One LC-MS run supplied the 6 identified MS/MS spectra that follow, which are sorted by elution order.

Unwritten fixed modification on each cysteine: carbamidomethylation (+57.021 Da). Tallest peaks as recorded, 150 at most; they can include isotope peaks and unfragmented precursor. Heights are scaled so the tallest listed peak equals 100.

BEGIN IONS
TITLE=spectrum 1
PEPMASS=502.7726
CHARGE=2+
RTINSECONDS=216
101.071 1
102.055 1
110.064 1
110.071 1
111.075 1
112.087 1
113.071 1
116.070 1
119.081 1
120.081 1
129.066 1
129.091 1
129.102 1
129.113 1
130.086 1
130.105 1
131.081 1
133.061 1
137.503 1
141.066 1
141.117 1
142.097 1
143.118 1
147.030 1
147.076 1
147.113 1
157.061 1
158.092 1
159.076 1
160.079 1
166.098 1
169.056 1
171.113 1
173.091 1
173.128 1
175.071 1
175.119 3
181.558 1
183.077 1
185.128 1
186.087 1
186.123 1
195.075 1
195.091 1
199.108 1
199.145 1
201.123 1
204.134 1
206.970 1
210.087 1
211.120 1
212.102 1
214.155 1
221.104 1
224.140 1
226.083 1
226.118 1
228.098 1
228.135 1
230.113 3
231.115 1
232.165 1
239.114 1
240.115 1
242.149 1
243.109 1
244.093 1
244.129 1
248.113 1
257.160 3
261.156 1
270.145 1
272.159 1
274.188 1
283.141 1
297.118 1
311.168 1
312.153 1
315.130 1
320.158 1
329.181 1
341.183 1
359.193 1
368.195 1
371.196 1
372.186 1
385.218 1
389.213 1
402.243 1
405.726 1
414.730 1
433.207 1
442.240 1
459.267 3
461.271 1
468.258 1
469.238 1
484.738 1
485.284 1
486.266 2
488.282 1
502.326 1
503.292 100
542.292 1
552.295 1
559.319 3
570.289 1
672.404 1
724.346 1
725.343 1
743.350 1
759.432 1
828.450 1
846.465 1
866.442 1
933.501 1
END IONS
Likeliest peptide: ASSSLAVQGGK
Match probability: 99%
Molecular formula: C41H73N13O16
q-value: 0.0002
Observed mass: 1003.531 Da
Ion assignments:
Q immonium 101.071
y1-H2O 129.102
y1-NH3 130.086
y1-H2O 13C 130.105
a2 131.081
b2-H2O 141.066
y1 147.113
b2 159.076
b2 13C 160.079
y2-H2O 186.123
y2 204.134
b3-H2O 228.098
int(QGG) 243.109
y3-NH3 244.129
y3 261.156
int(SLA) 272.159
b4-H2O 315.130
int(SSLA) 359.193
y4-NH3 372.186
y4 389.213
y9-H2O++ 414.730
y5 488.282
y6-NH3 542.292
y6 559.319
y7 672.404
y8 759.432
y9-H2O 828.450
y9 846.465
y10 933.501

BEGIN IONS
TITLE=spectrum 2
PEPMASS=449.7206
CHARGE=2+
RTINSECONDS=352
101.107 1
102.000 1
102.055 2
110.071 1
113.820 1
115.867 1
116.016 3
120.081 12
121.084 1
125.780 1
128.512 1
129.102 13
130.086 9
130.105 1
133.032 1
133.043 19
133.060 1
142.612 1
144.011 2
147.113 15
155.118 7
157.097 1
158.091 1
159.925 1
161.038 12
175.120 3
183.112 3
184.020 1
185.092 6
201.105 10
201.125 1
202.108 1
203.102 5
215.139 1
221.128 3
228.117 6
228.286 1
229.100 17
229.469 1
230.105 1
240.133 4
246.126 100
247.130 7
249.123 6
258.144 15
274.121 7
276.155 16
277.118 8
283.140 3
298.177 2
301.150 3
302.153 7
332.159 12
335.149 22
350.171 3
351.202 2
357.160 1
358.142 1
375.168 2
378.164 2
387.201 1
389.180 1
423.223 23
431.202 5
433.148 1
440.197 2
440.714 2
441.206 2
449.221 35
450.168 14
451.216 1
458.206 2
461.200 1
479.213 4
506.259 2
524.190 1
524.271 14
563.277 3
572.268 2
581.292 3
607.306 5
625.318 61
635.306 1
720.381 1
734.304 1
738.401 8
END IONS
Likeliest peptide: CITTFEK
Match probability: 99%
Molecular formula: C39H63N9O13S
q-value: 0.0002
Observed mass: 897.427 Da
Ion assignments:
K immonium 101.107
E immonium 102.055
F immonium 120.081
F immonium 13C 121.084
y1-H2O 129.102
y1-NH3 130.086
y1-H2O 13C 130.105
a1 133.043
y1 147.113
int(TT-H2O) 185.092
int(TT) 203.102
int(IT) 215.139
int(TF-CO) 221.128
a2 246.126
a2 13C 247.130
int(TF) 249.123
y2-H2O 258.144
b2 274.121
y2 276.155
int(FE) 277.118
int(TTF-H2O) 332.159
int(TTF) 350.171
b3-H2O 357.160
b3 375.168
int(TFE) 378.164
y3 423.223
parent-H2O++ 440.714
parent-NH3++ 441.206
b4-H2O 458.206
int(TTFE) 479.213
y4-H2O 506.259
y4 524.271
y5-H2O 607.306
y5 625.318
y6 738.401

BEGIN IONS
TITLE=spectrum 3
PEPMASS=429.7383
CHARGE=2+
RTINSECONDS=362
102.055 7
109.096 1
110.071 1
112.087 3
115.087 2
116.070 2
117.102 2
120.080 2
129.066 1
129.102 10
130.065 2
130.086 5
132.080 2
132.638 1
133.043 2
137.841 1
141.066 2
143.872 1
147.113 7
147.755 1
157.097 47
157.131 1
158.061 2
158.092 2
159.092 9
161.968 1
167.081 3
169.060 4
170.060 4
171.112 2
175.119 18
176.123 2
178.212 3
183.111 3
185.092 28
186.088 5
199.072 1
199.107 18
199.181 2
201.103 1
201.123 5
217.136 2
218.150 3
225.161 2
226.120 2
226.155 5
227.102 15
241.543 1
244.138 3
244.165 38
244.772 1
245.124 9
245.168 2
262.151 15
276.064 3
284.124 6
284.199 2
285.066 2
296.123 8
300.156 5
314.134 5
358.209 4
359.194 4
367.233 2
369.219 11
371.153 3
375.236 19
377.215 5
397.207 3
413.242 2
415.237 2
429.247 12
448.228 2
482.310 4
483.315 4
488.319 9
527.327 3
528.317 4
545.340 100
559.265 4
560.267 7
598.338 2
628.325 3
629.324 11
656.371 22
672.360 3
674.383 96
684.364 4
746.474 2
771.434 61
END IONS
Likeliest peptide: SPEGLISR
Match probability: 99%
Molecular formula: C36H63N11O13
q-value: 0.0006
Observed mass: 857.462 Da
Ion assignments:
E immonium 102.055
R-NH3 immonium 112.087
a2 157.097
y1-NH3 158.092
b2-H2O 167.081
int(GL) 171.112
y1 175.119
y1 13C 176.123
int(IS-H2O) 183.111
b2 185.092
int(PE-CO) 199.107
int(IS) 201.123
int(PE) 227.102
y2-H2O 244.138
y2-NH3 245.124
y2 262.151
int(PEG) 284.124
int(GLI) 284.199
b3-H2O 296.123
int(EGL) 300.156
b3 314.134
y3-NH3 358.209
b4 371.153
y3 375.236
y7-H2O++ 377.215
int(PEGL) 397.207
int(EGLI) 413.242
y4 488.319
y5-H2O 527.327
y5-NH3 528.317
y5 545.340
y6-H2O 656.371
y6 674.383
y7 771.434

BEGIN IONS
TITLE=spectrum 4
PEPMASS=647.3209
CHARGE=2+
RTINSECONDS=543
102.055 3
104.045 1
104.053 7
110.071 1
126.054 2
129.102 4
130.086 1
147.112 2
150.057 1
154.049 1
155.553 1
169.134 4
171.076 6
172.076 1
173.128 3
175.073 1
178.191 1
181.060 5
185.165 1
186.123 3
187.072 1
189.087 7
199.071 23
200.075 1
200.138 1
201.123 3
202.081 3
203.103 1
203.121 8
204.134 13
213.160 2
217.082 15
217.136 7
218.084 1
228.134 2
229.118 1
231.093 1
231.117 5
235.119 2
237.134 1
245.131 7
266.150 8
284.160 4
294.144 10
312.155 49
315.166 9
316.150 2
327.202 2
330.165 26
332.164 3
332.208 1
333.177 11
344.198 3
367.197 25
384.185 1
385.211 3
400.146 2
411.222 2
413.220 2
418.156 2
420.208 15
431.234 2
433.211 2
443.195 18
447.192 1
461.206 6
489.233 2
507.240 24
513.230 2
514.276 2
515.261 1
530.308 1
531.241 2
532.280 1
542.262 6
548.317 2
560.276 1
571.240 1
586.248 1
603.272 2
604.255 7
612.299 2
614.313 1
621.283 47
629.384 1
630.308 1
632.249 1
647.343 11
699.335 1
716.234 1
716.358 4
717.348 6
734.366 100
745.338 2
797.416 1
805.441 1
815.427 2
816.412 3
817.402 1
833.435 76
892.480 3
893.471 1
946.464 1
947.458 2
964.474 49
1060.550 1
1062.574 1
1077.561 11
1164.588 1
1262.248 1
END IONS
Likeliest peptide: ESLMVLNSSEGK
Match probability: 99%
Molecular formula: C53H92N14O21S
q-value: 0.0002
Observed mass: 1292.627 Da
Ion assignments:
a1 102.055
M immonium 104.053
y1-H2O 129.102
y1-NH3 130.086
y1 147.112
int(SL-CO) 173.128
int(SS) 175.073
int(VL-CO) 185.165
y2-H2O 186.123
int(EG) 187.072
a2 189.087
b2-H2O 199.071
b2-H2O 13C 200.075
int(LN-CO) 200.138
int(SL) 201.123
int(NS) 202.081
int(MV-CO) 203.121
y2 204.134
int(VL) 213.160
b2 217.082
int(LM-CO) 217.136
b2 13C 218.084
int(LN) 228.134
int(MV) 231.117
int(LM) 245.131
b3-H2O 312.155
y3-H2O 315.166
y3-NH3 316.150
int(VLN) 327.202
b3 330.165
int(SLM) 332.164
y3 333.177
int(LMV) 344.198
int(NSSE) 418.156
y4 420.208
int(SLMV) 431.234
a4 433.211
b4-H2O 443.195
b4 461.206
y5-H2O 489.233
y5 507.240
a5 532.280
b5-H2O 542.262
b5 560.276
y6-H2O 603.272
y6-NH3 604.255
y6 621.283
y7-H2O 716.358
y7 734.366
y8-H2O 815.427
y8-NH3 816.412
y8 833.435
y9-H2O 946.464
y9 964.474
y10 1077.561
y11 1164.588

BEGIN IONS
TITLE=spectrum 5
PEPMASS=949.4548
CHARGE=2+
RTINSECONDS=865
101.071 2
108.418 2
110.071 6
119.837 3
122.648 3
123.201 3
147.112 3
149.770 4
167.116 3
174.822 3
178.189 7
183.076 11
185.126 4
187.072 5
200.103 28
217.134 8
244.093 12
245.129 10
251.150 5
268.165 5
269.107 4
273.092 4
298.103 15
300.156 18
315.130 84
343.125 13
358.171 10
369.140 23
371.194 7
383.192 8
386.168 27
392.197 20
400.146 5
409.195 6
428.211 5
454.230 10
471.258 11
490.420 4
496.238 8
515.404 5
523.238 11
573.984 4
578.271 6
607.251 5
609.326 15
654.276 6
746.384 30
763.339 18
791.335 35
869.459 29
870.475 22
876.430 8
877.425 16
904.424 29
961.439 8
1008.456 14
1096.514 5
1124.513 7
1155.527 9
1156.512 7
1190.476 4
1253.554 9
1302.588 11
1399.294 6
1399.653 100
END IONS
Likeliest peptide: AQDALPFFMMHLGYEK
Match probability: 99%
Molecular formula: C88H128N20O23S2
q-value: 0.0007
Observed mass: 1896.895 Da
Ion assignments:
Q immonium 101.071
H immonium 110.071
y1 147.112
b2-NH3 183.076
int(AL) 185.126
int(DA) 187.072
b2 200.103
int(PF-CO) 217.134
int(QD) 244.093
int(PF) 245.129
int(HL) 251.150
int(MH) 269.107
b3-NH3 298.103
int(DAL) 300.156
b3 315.130
a4 358.171
b4-NH3 369.140
b4 386.168
int(PFF) 392.197
int(MMH) 400.146
int(QDAL) 428.211
y4 496.238
int(PFFM) 523.238
y9++ 578.271
y5 609.326
int(PFFMM) 654.276
y6 746.384
int(PFFMMH) 791.335
y7 877.425
y8 1008.456
y9 1155.527
y10 1302.588
y11 1399.653

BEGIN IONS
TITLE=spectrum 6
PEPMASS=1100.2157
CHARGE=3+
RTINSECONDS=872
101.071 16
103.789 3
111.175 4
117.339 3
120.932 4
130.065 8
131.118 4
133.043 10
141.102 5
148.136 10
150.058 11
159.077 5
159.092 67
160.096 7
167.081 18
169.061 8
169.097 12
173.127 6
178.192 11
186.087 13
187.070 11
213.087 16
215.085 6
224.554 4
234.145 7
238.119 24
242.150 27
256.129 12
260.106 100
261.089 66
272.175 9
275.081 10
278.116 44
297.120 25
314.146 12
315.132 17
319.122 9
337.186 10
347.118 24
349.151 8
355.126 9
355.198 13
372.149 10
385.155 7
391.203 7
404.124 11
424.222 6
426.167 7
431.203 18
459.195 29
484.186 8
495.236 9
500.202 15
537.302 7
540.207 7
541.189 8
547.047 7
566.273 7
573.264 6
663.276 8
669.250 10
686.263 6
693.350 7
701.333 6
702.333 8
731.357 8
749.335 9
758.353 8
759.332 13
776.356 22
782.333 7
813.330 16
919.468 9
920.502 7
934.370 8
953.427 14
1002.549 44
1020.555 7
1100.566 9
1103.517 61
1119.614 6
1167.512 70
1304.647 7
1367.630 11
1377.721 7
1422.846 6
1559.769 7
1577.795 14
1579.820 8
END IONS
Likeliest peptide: GCGLAPPHYPTLLTVPASVSLPSGISM[Oxidation]DTESK
Match probability: 90%
Molecular formula: C144H232N36O48S2
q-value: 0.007
Observed mass: 3297.625 Da
Ion assignments:
C(cam) immonium 133.043
y2 234.145
b3 275.081
a5 431.203
b5 459.195
y7 813.330
b9 953.427
y11-CH4SO 1103.517
y11 1167.512
y13 1367.630
b13 1377.721
b15-H2O 1559.769
b15 1577.795

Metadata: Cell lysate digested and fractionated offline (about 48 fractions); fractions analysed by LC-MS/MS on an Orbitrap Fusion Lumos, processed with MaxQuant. Cleavage enzyme: trypsin. MS instrument: Orbitrap Fusion Lumos.